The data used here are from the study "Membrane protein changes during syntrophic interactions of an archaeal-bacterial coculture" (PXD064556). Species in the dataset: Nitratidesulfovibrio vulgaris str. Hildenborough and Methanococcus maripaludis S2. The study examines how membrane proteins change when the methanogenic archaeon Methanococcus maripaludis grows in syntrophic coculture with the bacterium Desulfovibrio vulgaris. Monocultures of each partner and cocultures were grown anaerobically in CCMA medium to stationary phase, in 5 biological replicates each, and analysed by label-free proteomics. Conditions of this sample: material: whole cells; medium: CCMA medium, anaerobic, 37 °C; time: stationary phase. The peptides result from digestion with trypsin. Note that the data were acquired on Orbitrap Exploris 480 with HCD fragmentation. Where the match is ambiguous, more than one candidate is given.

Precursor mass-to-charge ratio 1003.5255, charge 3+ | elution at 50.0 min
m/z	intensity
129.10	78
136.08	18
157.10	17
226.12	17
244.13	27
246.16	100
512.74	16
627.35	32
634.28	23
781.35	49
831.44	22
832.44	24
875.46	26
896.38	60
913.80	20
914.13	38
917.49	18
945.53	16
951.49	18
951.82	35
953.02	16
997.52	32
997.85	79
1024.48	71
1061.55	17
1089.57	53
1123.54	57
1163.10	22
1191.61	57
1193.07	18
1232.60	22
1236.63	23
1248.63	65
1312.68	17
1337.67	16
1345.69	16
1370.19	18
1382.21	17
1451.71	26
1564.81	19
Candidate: GVIDKNGFGSEAGIVLNTLVKDFGSEDAR (0.99)
Formula: C131H210N36O45
Calculated monoisotopic mass: 3007.5251 Da
Precursor mass error: +9.8 ppm
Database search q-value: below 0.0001
Precursor neutral mass: 3007.555 Da
Order taken from the database: G1-V2, G9-E11, G24-D27, A28-R29
Explained peaks:
mz,ion
129.10,a2
157.10,b2
244.13,int(DK)
246.16,y2
512.74,y9++
627.35,b6
634.28,y6
781.35,y7
831.44,b8
832.44,y15++
896.38,y8
913.80,y26+++
914.13,y26+++ isotope
917.49,y17++
951.49,y27+++
951.82,y27+++ isotope
953.02,y18++
997.52,prec-H2O+++
997.85,prec-NH3+++
1024.48,y9
1089.57,y21++
1123.54,y10
1163.10,y22++
1191.61,y23++
1232.60,b13
1236.63,y11
1248.63,y24++
1312.68,y25++
1337.67,y12
1345.69,b14
1370.19,y26++
1382.21,b27++
1451.71,y13
1564.81,y14